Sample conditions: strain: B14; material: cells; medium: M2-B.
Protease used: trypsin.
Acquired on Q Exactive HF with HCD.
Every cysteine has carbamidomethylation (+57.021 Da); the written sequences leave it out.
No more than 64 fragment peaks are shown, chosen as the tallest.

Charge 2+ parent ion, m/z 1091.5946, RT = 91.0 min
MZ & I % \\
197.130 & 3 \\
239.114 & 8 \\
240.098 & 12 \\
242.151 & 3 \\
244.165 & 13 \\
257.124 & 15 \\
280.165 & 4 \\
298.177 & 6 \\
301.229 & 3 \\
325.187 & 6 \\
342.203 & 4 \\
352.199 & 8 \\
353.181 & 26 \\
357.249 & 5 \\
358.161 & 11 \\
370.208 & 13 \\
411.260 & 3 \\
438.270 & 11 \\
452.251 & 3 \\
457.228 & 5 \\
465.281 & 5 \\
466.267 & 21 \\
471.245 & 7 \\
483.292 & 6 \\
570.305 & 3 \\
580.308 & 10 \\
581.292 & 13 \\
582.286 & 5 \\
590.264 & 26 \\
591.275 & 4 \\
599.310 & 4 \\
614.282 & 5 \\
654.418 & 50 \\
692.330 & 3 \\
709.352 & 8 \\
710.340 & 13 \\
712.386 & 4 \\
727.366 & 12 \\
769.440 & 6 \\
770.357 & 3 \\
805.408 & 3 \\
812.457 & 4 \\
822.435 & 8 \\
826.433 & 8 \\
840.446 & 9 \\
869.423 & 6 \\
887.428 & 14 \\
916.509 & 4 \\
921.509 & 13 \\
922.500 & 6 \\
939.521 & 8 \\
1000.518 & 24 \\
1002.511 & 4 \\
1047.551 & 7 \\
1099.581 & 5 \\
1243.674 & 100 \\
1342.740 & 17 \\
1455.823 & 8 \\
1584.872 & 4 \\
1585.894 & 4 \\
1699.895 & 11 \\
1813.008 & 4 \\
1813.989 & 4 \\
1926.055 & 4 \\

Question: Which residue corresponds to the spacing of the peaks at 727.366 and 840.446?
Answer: The distance between the peaks is 113.080, which fits the residue mass of leucine or isoleucine (L/I), 113.084.

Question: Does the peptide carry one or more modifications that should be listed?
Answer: No modification to report.

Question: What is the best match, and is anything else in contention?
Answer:
#1 QQLIDELVPVMFDPTVLPK: 99%

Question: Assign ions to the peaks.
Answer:
y2 244.17
y3 357.25
y6 654.42
y7 769.44
y8 916.51
y9 1047.55
y11 1243.67
y12 1342.74
y13 1455.82
y14 1584.87
y15 1699.90
y17 1926.06
b2 257.12
b3 370.21
b4 483.29
b6 727.37
b7 840.45
b8 939.52
b2-18 239.11
b2-17 240.10
b3-18 352.20
b3-17 353.18
b4-18 465.28
b4-17 466.27
b5-18 580.31
b5-17 581.29
b6-18 709.35
b6-17 710.34
b7-18 822.44
b8-18 921.51
int(VP) 197.13
int(QL) 242.15
int(PTV-18) 280.17
int(PTV) 298.18
int(LID) 342.20
int(IDE) 358.16
int(PTVL) 411.26
int(DELV) 457.23
int(LIDE) 471.25
int(PVMFD) 590.26

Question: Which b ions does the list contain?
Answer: b2, b3, b4, b6, b7 and b8.

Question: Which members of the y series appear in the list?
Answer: y2, y3, y6, y7, y8, y9, y11, y12, y13, y14, y15 and y17.

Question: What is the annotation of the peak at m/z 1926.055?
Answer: The peak at m/z 1926.055 is assigned to y17, which represents the last 17 residues (LIDELVPVMFDPTVLPK), charge 1+.

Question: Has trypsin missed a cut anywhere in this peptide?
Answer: It has none.